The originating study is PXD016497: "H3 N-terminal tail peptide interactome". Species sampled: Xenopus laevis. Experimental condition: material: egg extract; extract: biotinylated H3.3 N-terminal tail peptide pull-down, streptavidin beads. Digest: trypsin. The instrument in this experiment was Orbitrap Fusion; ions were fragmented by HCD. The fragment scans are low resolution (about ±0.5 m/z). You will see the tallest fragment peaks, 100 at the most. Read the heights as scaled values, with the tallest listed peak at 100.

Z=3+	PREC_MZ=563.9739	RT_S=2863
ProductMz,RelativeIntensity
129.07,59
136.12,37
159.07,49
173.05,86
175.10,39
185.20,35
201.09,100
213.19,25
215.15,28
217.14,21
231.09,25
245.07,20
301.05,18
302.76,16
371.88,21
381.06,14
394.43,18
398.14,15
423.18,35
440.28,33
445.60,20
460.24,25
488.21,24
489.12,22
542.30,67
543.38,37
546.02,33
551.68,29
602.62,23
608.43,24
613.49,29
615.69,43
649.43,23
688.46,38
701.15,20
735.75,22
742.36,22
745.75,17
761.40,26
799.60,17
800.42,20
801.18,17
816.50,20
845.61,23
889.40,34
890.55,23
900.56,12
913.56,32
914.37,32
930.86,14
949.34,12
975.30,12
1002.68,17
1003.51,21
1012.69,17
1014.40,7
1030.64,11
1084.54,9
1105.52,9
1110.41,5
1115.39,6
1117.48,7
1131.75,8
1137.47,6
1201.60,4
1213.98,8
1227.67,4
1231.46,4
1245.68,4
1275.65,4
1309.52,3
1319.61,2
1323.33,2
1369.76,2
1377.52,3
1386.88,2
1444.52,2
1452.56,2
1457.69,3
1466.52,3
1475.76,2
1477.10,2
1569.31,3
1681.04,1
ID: AEIGSTEIEFAPGKIK (high)
Mods: none
Elemental formula: C76H124N18O25
Backbone bonds with an ion: 9 of 15
Neutral mass: 1688.900 Da
Peak labels:
- y(5), 542.30
- y(6), 613.49
- y(7)(2+), 381.06
- y(8), 889.40
- y(9), 1002.68
- y(10), 1131.75
- y(12), 1319.61
- y(14)(2+), 745.75
- b(2), 201.09
- b(7), 688.46
- b(12), 1245.68
- y(1)-H2O, 129.07
- y(7)-H2O, 742.36
- b(5)-H2O, 440.28
- b(12)-H2O, 1227.67
- a(2), 173.05
- y(8)(2+) or y(4), 445.60
- y(8) 13C, 890.55